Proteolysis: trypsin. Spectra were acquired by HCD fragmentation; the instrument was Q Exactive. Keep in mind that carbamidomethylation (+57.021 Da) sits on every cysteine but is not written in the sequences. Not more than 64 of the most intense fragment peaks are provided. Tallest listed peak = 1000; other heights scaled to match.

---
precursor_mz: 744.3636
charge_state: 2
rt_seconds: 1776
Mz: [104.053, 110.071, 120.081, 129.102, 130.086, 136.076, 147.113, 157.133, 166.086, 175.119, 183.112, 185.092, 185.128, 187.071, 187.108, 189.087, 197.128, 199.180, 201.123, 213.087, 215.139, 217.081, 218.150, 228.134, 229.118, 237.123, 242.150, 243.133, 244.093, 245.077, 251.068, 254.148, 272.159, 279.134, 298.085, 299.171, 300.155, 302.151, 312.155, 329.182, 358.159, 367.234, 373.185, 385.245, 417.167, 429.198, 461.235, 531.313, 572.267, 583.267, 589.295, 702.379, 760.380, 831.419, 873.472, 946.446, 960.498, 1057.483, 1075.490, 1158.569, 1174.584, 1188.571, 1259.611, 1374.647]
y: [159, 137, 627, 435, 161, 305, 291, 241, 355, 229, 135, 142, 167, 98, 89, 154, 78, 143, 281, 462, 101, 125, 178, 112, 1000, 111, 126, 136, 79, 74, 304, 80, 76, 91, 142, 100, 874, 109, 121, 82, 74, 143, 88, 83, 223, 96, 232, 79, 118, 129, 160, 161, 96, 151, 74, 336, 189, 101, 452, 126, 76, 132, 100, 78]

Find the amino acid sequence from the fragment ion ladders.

The neutral mass of the precursor (m/z 744.3636, 2+) is 1486.713 Da.

From the C-terminus, the y series, with water plus one proton (19.018) as its origin:
y1 147.113: +128.095 = K
y2 218.150: +71.037 = A
y4 461.235: +243.085 = tentatively D + Q, or E + N, or G + W, order unknown
y5 589.295: +128.060 = Q
y6 702.379: +113.084 = L/I
y7 831.419: +129.040 = E
y8 946.446: +115.027 = D
y9 1075.490: +129.044 = E
y10 1188.571: +113.081 = L/I
y11 1259.611: +71.040 = A
y12 1374.647: +115.036 = a gap consistent with D
Last y -> MH+ (whole peptide): 113.07 = L/I

b series, read from the N-terminus, beginning at a proton (1.007):
b2 229.118: +228.111 = tentatively D + L/I, or E + V, or M + P, order unknown
b3 300.155: +71.037 = A

Sequence with mass gaps: L(115.036 Da)ALEDELQ(243.085 Da)AK. Each L may be isoleucine.

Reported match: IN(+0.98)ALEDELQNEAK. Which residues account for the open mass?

N(+0.98) weighs 115.027, for the gap of 115.036.
NE weighs 243.086, for the gap of 243.085.
Its calculated mass is 1486.715 Da, and the precursor gives 1486.713.

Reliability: confident
Matched peaks: 147.11: y1; 218.15: y2; 461.24: y4; 589.30: y5; 702.38: y6; 831.42: y7; 946.45: y8; 1075.49: y9; 1188.57: y10; 1259.61: y11; 1374.65: y12; 229.12: b2; 300.16: b3; 129.10: y1-H2O; 130.09: y1-NH3; 329.18: y3-H2O; 572.27: y5-NH3; 1057.48: y9-H2O; 201.12: a2; 272.16: a3; 157.13: int(AL-CO); 185.13: int(AL); 187.07: int(N(+0.98)A); 215.14: int(LE-CO); 217.08: int(ED-CO); 242.15: int(LQ); 243.13: int(LE); 244.09: int(NE); 245.08: int(ED); 358.16: int(LED); 429.20: int(N(+0.98)ALE)